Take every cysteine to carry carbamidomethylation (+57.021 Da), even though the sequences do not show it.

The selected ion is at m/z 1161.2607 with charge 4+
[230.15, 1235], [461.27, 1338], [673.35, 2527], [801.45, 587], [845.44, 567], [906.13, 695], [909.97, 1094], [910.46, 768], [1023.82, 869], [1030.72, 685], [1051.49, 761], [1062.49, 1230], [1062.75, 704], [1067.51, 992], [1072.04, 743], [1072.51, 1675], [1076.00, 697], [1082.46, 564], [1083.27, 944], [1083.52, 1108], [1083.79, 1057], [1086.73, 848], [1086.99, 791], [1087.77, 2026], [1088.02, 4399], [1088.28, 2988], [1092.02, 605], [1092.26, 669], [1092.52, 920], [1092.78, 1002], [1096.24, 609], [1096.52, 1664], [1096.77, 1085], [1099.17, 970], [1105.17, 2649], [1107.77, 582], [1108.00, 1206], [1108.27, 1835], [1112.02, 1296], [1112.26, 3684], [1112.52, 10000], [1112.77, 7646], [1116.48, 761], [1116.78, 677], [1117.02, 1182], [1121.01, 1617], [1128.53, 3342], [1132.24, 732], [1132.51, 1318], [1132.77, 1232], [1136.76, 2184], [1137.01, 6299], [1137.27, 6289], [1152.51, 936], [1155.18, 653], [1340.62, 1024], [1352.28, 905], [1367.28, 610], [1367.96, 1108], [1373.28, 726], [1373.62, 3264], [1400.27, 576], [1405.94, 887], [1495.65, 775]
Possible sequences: none found
Observed mass: 4641.014 Da

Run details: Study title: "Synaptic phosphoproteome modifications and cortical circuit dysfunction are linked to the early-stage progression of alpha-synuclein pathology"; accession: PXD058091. The sample was obtained from Mus musculus. Sample details: strain: C57; material: sensorimotor cortex homogenate; treatment: alpha-synuclein preformed fibrils; time: 3 months post-injection; extract: phosphopeptide enrichment (PolyMAC). Digestion was done with trypsin. Fragmentation by HCD; spectra measured on Orbitrap Fusion Lumos.